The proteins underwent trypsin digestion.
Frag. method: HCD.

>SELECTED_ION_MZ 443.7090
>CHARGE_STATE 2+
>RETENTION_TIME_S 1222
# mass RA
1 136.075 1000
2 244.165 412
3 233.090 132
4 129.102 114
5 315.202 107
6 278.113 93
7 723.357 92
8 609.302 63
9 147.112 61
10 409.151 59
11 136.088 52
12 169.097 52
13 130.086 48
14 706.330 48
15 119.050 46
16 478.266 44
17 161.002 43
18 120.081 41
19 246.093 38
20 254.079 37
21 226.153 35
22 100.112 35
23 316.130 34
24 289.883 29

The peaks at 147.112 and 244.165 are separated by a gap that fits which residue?
Subtraction gives 97.053, which matches the residue mass of proline (P) (97.053).

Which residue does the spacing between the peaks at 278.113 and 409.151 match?
The gap amounts to 131.038; the matching residue is methionine (M) at residue mass 131.040.

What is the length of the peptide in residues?
Its length is 7 residues.

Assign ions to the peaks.
y(1) 147.112, y(2) 244.165, y(3) 315.202, y(4) 478.266, y(5) 609.302, b(2) 278.113, b(3) 409.151, y(1)-H2O 129.102, y(1)-NH3 130.086, y(2)-H2O 226.153, int(AP) 169.097, immonium Y 136.075

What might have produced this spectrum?
YNMYAPK
Estimated probability: 99%
Alternatives: n/a

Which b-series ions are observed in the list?
b2 and b3.

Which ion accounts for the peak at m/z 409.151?
The peak at m/z 409.151 comes from b(3), that is, the first 3 residues (YNM), charge 1+.